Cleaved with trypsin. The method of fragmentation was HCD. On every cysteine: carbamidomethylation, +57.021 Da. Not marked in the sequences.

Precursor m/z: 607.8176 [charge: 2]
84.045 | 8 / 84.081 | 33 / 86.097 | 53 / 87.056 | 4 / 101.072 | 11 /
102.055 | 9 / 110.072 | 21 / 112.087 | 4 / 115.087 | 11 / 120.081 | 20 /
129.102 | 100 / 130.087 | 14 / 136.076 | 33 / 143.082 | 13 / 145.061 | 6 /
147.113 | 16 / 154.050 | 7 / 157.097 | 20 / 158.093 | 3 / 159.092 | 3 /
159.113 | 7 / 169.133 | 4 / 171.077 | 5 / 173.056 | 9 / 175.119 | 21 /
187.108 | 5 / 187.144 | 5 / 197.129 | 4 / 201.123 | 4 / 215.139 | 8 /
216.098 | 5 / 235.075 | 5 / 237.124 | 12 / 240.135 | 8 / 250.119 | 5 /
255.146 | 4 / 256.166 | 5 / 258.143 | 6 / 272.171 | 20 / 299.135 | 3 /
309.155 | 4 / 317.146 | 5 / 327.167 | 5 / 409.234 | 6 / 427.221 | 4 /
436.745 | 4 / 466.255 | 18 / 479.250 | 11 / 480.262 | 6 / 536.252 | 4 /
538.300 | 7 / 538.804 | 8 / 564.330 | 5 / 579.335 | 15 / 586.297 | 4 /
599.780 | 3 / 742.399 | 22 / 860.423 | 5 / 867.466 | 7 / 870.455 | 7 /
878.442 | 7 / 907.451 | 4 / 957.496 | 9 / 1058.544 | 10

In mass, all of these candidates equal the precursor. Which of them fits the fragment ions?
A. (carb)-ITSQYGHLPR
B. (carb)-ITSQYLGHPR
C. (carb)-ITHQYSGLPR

B, which is (carb)-ITSQYLGHPR. Number of matched b and y ions: 10 for A, 12 for B and 7 for C.

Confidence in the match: secure, 99%
Fragment matches: 84.05 is immonium Q-NH3 | 86.10 is immonium L/I | 101.07 is immonium Q | 110.07 is immonium H | 112.09 is immonium R-NH3 | 129.10 is a_1 | 136.08 is immonium Y | 157.10 is b_1 | 158.09 is y_1-NH3 | 175.12 is y_1 | 216.10 is SQ internal | 240.14 is b_2-H2O | 255.15 is y_2-NH3 | 258.14 is b_2 | 272.17 is y_2 | 299.14 is TSQ-H2O internal | 317.15 is TSQ internal | 327.17 is b_3-H2O | 409.23 is y_3 | 427.22 is y_7-NH3++ | 466.26 is y_4 | 479.25 is y_8++ | 579.34 is y_5 | 742.40 is y_6 | 870.46 is y_7 | 957.50 is y_8 | 1058.54 is y_9